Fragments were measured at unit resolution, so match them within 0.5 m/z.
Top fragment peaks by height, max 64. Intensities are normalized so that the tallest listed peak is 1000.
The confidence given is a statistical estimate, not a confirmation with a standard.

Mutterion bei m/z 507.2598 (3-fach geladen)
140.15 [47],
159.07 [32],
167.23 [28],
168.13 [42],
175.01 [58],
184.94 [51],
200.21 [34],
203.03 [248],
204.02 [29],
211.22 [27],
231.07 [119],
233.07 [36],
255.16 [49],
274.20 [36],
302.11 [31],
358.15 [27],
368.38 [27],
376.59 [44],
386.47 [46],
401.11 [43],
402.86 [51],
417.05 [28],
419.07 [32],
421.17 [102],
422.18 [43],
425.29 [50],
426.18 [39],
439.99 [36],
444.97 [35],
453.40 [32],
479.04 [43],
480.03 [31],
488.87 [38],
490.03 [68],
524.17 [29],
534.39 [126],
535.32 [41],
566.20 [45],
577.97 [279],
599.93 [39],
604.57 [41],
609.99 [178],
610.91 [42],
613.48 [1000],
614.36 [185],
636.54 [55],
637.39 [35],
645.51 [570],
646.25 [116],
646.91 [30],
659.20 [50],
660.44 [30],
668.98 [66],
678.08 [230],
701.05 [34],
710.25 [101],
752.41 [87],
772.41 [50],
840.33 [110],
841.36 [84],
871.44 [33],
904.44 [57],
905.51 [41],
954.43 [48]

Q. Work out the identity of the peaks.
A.
y1 175.01
y3 419.07
y8 904.44
y11++ 609.99
y12++ 645.51
y13++ 710.25
b2 231.07
b8-H2O 752.41
a2 203.03
y8 iso1 905.51

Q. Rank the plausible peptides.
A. TEASARPGFLAM[+15.9949]PR
Conf.: confident, 99%

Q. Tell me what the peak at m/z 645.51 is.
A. The signal at m/z 645.51 corresponds to y12++, namely the last 12 residues (ASARPGFLAMPR), charge 2+.

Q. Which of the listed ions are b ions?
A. b2.